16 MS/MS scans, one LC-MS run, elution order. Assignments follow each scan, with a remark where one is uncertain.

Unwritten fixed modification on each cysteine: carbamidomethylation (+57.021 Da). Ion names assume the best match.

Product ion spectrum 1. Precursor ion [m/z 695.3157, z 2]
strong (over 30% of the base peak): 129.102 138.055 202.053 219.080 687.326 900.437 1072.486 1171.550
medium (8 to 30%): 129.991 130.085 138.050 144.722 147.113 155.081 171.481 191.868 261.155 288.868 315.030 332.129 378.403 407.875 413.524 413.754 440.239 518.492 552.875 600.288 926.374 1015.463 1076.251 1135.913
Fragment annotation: 129.10: y(1)-H2O, 130.09: y(1)-NH3, 147.11: y(1), 155.08: b(2)-CH4SO, 219.08: b(2), 261.16: y(2), 600.29: y(5), 687.33: y(6), 900.44: y(8), 1015.46: y(9), 1072.49: y(10), 1171.55: y(11)
Putative IDs:
  AM(+15.99)VGN(+0.98)NVSHAMNK (confidence 98%)
Mods: oxidation on M2 and deamidation on N5

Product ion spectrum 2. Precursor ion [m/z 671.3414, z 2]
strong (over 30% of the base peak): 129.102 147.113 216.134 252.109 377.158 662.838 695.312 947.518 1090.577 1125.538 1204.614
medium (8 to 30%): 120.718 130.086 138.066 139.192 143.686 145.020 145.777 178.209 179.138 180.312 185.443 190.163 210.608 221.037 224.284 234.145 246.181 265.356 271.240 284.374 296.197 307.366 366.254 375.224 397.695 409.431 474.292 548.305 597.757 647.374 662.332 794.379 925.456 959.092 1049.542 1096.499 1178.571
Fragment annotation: 129.10: y(1)-H2O, 130.09: y(1)-NH3, 147.11: y(1), 246.18: y(2), 252.11: b(2), 377.16: b(3)-H2O, 397.70: b(7)(2+), 548.31: y(5), 647.37: y(6), 662.33: parent-H2O(2+), 662.84: parent-H2O(2+) isotope, 695.31: b(6), 794.38: b(7), 947.52: y(9), 1090.58: y(10), 1096.50: b(10), 1204.61: y(11)
Putative IDs:
  HNE(+14.02)SNVVTNSVK (confidence 90%)
Mods: methylation on E3

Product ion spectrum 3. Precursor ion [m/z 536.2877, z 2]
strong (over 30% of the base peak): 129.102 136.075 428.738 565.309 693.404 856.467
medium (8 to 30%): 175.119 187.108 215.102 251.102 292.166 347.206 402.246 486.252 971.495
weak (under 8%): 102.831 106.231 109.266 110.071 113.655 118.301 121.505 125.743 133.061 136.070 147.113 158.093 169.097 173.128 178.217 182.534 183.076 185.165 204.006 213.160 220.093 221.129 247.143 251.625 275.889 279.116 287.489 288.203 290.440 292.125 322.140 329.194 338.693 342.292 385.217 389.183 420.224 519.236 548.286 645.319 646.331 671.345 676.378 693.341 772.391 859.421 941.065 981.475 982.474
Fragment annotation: 136.08: imm. Y, 158.09: y(1)-NH3, 175.12: y(1), 187.11: a(2), 215.10: b(2), 288.20: y(2), 292.17: int. YK, 338.69: y(5)-NH3(2+), 347.21: y(5)(2+), 385.22: y(3)-NH3, 402.25: y(3), 420.22: y(6)-NH3(2+), 428.74: y(6)(2+), 486.25: y(7)(2+), 548.29: y(4)-NH3, 565.31: y(4), 676.38: y(5)-NH3, 693.40: y(5), 856.47: y(6), 971.50: y(7)
Putative IDs:
  VDYKYNIR via the M+1 peak (confidence 99%)
Mods: none

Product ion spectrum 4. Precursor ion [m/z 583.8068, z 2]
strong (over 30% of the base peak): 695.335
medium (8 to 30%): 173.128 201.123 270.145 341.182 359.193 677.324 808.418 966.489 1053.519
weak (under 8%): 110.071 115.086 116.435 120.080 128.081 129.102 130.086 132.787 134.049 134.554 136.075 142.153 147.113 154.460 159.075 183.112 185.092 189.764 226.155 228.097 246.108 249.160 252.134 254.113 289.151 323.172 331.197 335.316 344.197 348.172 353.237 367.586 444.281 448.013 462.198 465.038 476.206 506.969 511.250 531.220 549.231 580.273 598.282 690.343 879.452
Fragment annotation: 129.10: y(1)-H2O, 130.09: y(1)-NH3, 147.11: y(1), 159.08: int. SA, 173.13: a(2), 183.11: b(2)-H2O, 185.09: int. PS, 201.12: b(2), 228.10: int. SSA-H2O, 246.11: int. SSA, 270.15: b(3)-H2O, 331.20: a(4), 341.18: b(4)-H2O, 348.17: y(6)(2+), 359.19: b(4), 462.20: int. PSSW(+3.99), 511.25: y(4), 549.23: int. PSSW(+3.99)S, 580.27: y(5)-H2O, 598.28: y(5), 677.32: y(6)-H2O, 695.34: y(6), 808.42: y(7), 879.45: y(8), 966.49: y(9), 1053.52: y(10)
Putative IDs:
  ISSAIPSSW(+3.99)SK (confidence 85%)
  other (confidence 15%)
Mods: oxidation to kynurenine on W9

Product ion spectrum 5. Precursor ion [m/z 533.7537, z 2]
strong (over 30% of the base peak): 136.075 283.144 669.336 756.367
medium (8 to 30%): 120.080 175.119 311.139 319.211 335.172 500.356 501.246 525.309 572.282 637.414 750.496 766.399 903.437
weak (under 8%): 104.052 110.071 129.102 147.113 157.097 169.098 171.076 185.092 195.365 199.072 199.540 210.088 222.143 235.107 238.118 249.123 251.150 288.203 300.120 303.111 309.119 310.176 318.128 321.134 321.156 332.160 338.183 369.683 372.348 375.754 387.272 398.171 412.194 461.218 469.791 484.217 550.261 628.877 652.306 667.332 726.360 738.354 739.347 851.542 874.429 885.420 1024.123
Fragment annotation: 120.08: imm. F, 136.08: imm. Y, 157.10: int. SP-CO, 169.10: int. PA, 175.12: y(1), 185.09: int. SP, 235.11: int. FS, 283.14: a(2), 311.14: b(2), 321.16: y(2)-NH3, 332.16: int. FSP, 335.17: y(5)(2+), 338.18: y(2), 369.68: y(6)-H2O(2+), 398.17: b(3), 484.22: y(3)-NH3, 501.25: y(3), 572.28: y(4), 652.31: y(5)-NH3, 669.34: y(5), 738.35: y(6)-H2O, 739.35: y(6)-NH3, 756.37: y(6), 885.42: y(7)-H2O, 903.44: y(7)
Putative IDs:
  YFSPAYYR (confidence 99%)
Mods: none

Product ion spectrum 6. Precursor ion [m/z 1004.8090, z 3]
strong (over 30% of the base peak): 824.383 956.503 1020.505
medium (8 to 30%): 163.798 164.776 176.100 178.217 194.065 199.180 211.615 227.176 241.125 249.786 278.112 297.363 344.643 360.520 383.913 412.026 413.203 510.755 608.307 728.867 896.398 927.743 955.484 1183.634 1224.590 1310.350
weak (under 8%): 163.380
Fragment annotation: 199.18: a(2), 227.18: b(2), 278.11: int. YN, 413.20: int. PVSE, 510.76: y(9)(2+), 608.31: y(5), 824.38: y(7), 955.48: b(9), 956.50: y(9)-CH4SO, 1020.51: y(9), 1183.63: y(11)-CH4SO
Putative IDs:
  IIDGDKQANMASYNNENLPVSETM(+15.99)VNK via the M+1 peak (confidence 60%)
  other (confidence 40%)

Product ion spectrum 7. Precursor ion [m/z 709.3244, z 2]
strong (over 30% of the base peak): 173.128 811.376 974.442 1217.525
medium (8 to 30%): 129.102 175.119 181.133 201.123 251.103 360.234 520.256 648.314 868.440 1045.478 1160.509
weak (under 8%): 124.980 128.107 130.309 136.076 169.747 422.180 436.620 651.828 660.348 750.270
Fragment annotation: 136.08: imm. Y, 173.13: a(2), 175.12: y(1), 201.12: b(2), 520.26: y(4), 648.31: y(5), 811.38: y(6), 974.44: y(7), 1045.48: y(8), 1160.51: y(9), 1217.53: y(10)
Putative IDs:
  TVGDAYYQE(+14.02)MAR (confidence 85%)
  other (confidence 15%)
Mods: methylation on E9

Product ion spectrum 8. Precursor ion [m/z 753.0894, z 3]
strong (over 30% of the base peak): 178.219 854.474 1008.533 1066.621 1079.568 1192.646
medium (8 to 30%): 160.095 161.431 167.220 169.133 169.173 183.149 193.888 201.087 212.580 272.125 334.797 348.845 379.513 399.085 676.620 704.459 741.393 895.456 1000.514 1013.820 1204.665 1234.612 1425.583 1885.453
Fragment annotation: 741.39: b(6), 854.47: b(7), 1008.53: y(8), 1079.57: y(9), 1192.65: y(10)
Putative IDs:
  EINRDIIPIIASNTHFFKK via the M+1 peak (confidence 90%)
Mods: none

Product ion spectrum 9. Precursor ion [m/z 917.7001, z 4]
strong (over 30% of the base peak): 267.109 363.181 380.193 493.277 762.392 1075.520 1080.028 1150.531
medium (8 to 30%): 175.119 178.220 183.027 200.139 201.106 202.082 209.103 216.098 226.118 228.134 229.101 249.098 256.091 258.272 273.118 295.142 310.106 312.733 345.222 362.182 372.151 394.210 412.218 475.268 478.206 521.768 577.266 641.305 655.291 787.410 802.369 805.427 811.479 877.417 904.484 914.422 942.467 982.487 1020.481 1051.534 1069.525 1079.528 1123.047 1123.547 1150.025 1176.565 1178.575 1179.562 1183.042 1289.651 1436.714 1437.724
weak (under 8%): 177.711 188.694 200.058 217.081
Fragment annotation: 175.12: y(1), 201.11: int. PM-CO, 209.10: int. AH, 216.10: int. QS, 217.08: int. TD, 226.12: int. PQ, 229.10: int. PM, 249.10: b(2)-H2O, 267.11: b(2), 362.18: b(3)-H2O, 363.18: y(3), 380.19: b(3), 394.21: b(7)-H2O(2+), 412.22: int. PQSV, 475.27: b(4)-H2O, 478.21: y(4), 493.28: b(4), 762.39: y(7), 787.41: b(7)-H2O, 805.43: b(7), 877.42: y(8), 904.48: b(8), 1075.52: y(10), 1079.53: y(20)(2+), 1080.03: y(20)(2+) isotope, 1123.05: y(21)(2+), 1123.55: y(21)(2+) isotope, 1176.57: y(11), 1178.58: y(22)-NH3(2+), 1289.65: y(12), 1436.71: y(13), 1437.72: y(13) isotope
Putative IDs:
  EHIIPQSVFDEKSPMVADAHFITPTDGKVN(+0.98)GMR (confidence 99%)
Mods: deamidation on N30

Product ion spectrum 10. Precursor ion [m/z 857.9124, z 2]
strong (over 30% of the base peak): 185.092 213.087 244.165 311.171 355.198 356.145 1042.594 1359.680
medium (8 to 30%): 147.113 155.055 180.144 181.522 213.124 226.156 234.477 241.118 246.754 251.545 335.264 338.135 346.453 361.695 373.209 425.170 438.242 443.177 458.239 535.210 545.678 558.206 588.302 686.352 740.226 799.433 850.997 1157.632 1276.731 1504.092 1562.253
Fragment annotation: 147.11: y(1), 185.09: a(2), 213.09: b(2), 213.12: int. PE(+14.02)-CO, 226.16: y(2)-H2O, 241.12: int. PE(+14.02), 244.17: y(2), 311.17: int. PNV, 338.14: b(3)-H2O, 355.20: y(3)-H2O, 356.15: b(3), 373.21: y(3), 425.17: b(4)-H2O, 443.18: b(4), 458.24: int. PNVF, 558.21: b(5), 1042.59: y(9), 1359.68: y(12)
Putative IDs:
  DPE(+14.02)SDDPNVFLVEPK (confidence 90%)
Mods: methylation on E3

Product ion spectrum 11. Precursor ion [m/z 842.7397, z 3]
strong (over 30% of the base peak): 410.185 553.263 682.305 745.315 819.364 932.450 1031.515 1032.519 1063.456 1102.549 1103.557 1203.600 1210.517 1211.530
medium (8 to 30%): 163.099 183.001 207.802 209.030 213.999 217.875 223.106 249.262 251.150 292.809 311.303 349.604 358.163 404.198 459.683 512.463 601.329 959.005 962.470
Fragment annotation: 251.15: int. IH, 404.20: b(4), 410.19: y(7)(2+), 553.26: y(5), 682.31: y(6), 745.32: b(7), 819.36: y(7), 932.45: y(8), 1031.52: y(9), 1032.52: y(9) isotope, 1063.46: b(10), 1102.55: y(10), 1203.60: y(11), 1210.52: b(11), 1211.53: b(11) isotope
Putative IDs:
  KMGSPEDFGNFITAVIHEGSFDK (confidence 99%)
Mods: none

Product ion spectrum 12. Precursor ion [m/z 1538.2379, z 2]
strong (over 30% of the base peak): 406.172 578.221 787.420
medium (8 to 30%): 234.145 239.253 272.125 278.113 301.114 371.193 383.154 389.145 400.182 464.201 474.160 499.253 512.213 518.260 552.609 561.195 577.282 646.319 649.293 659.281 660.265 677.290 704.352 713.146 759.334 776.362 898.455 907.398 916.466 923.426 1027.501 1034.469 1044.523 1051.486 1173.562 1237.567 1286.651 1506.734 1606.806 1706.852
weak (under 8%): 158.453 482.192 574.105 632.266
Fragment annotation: 234.15: y(2), 272.13: int. GDV, 278.11: b(2), 301.11: int. QGD, 371.19: int. LEQ, 389.15: b(3)-NH3, 400.18: int. QGDV, 406.17: b(3), 464.20: y(4), 518.26: int. PGYTV, 561.20: b(5)-NH3, 577.28: y(5), 578.22: b(5), 649.29: a(6), 659.28: b(6)-H2O, 660.27: b(6)-NH3, 677.29: b(6), 759.33: b(7)-NH3, 776.36: b(7), 787.42: y(7), 898.46: y(8)-H2O, 916.47: y(8), 923.43: b(8), 1027.50: y(9)-NH3, 1044.52: y(9), 1051.49: b(9), 1173.56: y(10), 1286.65: y(11), 1506.73: y(13), 1706.85: y(15)
Putative IDs:
  NYQGDVVFQPGYTVGYLEQEPILDDSK via the M+1 peak (confidence 99%)
Mods: none

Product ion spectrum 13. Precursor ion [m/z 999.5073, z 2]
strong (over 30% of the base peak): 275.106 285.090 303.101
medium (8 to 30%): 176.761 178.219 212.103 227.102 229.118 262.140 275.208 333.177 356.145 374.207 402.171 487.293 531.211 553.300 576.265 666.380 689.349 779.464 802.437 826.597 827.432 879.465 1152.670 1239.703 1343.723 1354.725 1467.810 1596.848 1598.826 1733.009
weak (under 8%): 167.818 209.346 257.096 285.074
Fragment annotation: 229.12: int. EV, 275.11: a(2), 275.21: y(2), 285.09: b(2)-H2O, 303.10: b(2), 374.21: int. PYI, 402.17: b(3), 487.29: int. PYIL, 531.21: b(4), 553.30: y(4), 666.38: y(5), 779.46: y(6), 1152.67: y(9), 1239.70: y(10), 1354.73: y(11), 1467.81: y(12), 1596.85: y(13)
Putative IDs:
  (+42.01)-MEVELDSPYILLYDKK (confidence 85%)
  other (confidence 15%)
Mods: acetylation on the N-terminus

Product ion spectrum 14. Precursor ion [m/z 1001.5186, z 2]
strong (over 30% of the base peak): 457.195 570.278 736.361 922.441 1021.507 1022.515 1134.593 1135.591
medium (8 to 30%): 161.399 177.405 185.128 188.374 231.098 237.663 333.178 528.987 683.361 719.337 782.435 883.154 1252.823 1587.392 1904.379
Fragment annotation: 185.13: b(2), 333.18: y(3), 457.20: int. PTEE, 570.28: int. PTEEL, 683.36: int. PTEELL, 719.34: y(6)-NH3, 736.36: y(6), 922.44: y(7), 1021.51: y(8), 1134.59: y(9), 1135.59: y(9) isotope
Putative IDs:
  IANPTEELLVWQQFADK (confidence 90%)
Mods: none

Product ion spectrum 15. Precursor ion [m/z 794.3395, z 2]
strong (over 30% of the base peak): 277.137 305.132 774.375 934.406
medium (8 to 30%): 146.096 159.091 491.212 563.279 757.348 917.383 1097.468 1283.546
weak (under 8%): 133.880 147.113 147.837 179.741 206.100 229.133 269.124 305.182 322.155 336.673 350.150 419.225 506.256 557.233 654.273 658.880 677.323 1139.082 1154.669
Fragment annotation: 146.10: a(1), 147.11: y(1), 159.09: imm. W, 269.12: int. PNG, 277.14: a(2), 305.13: b(2), 305.18: y(3), 322.16: int. WY-CO, 350.15: int. WY, 419.23: y(4), 491.21: b(3), 506.26: y(5), 557.23: int. PNGSNS, 563.28: y(6), 654.27: b(4), 677.32: y(7), 757.35: y(8)-NH3, 774.38: y(8), 917.38: y(9)-NH3, 934.41: y(9), 1097.47: y(10), 1283.55: y(11)
Putative IDs:
  (+26.02)-FMWYCPNGSNSAK (confidence 85%)
  other (confidence 15%)
Mods: an acetaldehyde adduct on the N-terminus

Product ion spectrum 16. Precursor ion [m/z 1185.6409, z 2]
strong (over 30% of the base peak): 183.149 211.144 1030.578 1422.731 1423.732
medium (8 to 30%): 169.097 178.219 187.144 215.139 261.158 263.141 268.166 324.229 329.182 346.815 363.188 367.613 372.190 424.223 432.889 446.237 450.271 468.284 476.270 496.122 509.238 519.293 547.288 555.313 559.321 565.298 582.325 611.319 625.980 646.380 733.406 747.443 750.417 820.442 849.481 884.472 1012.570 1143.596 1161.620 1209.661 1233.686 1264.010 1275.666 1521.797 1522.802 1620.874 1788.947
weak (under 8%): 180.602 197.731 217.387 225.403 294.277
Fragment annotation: 169.10: int. PA, 183.15: a(2), 187.14: int. LT-CO, 211.14: b(2), 215.14: int. LT, 268.17: int. PAV, 324.23: b(3), 363.19: y(3), 372.19: int. LGSN, 450.27: b(5)-H2O, 468.28: b(5), 476.27: y(4), 555.31: int. PLSSGL, 565.30: b(6)-NH3, 582.33: b(6), 646.38: y(6), 733.41: y(7), 750.42: b(8), 820.44: y(8), 849.48: b(9), 1012.57: y(10)-H2O, 1030.58: y(10), 1143.60: y(11)-H2O, 1161.62: y(11), 1209.66: b(12), 1275.67: y(12), 1422.73: y(13), 1423.73: y(13) isotope, 1521.80: y(14), 1522.80: y(14) isotope, 1620.87: y(15), 1788.95: y(17)
Putative IDs:
  PLLGSNPAVVFNMPLSSGLLTDK (confidence 99%)
Mods: none

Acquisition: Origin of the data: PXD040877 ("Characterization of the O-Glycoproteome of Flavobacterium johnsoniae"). Taxon: Flavobacterium johnsoniae UW101. Cleavage enzyme: trypsin. The peptides were measured on Orbitrap Fusion Lumos.